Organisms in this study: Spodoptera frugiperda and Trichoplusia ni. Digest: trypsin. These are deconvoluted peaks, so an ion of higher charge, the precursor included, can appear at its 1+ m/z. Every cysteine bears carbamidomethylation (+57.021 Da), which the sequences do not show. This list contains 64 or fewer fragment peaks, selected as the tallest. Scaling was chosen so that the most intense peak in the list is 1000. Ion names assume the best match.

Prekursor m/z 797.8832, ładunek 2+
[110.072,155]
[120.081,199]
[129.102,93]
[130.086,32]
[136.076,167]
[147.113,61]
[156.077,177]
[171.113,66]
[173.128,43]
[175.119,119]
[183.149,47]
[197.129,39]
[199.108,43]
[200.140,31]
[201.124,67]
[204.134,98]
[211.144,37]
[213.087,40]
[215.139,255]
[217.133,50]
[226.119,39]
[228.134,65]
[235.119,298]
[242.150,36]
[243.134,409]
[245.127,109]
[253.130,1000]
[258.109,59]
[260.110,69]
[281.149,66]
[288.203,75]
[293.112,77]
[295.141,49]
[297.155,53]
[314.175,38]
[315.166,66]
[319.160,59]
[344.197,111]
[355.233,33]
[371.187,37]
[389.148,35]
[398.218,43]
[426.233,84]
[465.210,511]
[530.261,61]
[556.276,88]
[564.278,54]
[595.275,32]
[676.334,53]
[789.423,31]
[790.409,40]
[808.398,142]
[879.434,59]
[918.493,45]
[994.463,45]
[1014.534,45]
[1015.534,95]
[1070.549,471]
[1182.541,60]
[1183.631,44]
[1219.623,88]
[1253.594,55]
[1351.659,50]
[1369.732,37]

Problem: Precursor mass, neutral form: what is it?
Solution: Taking the proton mass 1.00728 off the m/z and then multiplying by 2 gives 1593.752 Da.

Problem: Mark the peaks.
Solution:
immonium H: 110.072
immonium F: 120.081
y1: 156.077
int(VP): 197.129
int(PD): 213.087
a2: 215.139
int(PF-CO): 217.133
y2-H2O: 235.119
b2: 243.134
int(PF): 245.127
y2: 253.130
int(EAG): 258.109
b3: 314.175
int(PFV): 344.197
int(EAGM): 389.148
y4: 465.210
int(PFVPD): 556.276
y5: 564.278
y7: 808.398
y8: 879.434
y9: 994.463

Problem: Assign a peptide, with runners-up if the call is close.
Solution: LEAGMVDAPFVPDPH - 99%

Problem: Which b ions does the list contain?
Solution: b2 and b3.